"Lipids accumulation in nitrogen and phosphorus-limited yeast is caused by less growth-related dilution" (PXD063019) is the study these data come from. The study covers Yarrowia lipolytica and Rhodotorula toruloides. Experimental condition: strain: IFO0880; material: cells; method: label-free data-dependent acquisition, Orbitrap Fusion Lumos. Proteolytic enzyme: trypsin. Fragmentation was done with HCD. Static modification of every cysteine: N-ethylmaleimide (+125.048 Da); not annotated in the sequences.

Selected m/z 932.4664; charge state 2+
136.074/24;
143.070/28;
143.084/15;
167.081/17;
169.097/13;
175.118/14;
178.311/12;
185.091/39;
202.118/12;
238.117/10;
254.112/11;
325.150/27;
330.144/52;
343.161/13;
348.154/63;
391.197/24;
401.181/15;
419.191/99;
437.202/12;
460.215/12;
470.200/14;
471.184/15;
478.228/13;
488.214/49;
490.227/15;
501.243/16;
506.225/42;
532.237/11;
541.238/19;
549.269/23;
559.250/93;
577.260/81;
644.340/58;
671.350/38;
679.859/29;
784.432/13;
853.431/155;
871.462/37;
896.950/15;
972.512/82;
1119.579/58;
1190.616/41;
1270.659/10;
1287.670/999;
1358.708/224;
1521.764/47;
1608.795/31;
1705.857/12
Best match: ASPSYAPAFTSLGLYYR
Confidence in the match: 60%
Also possible: ASPSYAPAFTSLGIYYR - 35%
Identified fragments, taking the likeliest candidate:
immonium Y 136.074
int. SP-18 167.081
int. AP 169.097
y1 175.118
int. SP 185.091
b3-18 238.117
b4-18 325.150
int. PSY-18 330.144
b4 343.161
int. PSY 348.154
int. PSYA 419.191
a5 478.228
b5-18 488.214
y3 501.243
b5 506.225
a6 549.269
b6-18 559.250
b6 577.260
y11^2+ 644.340
y5 671.350
y12^2+ 679.859
y6 784.432
y15^2+ 853.431
y7 871.462
y16^2+ 896.950
y8 972.512
y9 1119.579
y10 1190.616
y11-17 1270.659
y11 1287.670
y12 1358.708
y13 1521.764
y14 1608.795
y15 1705.857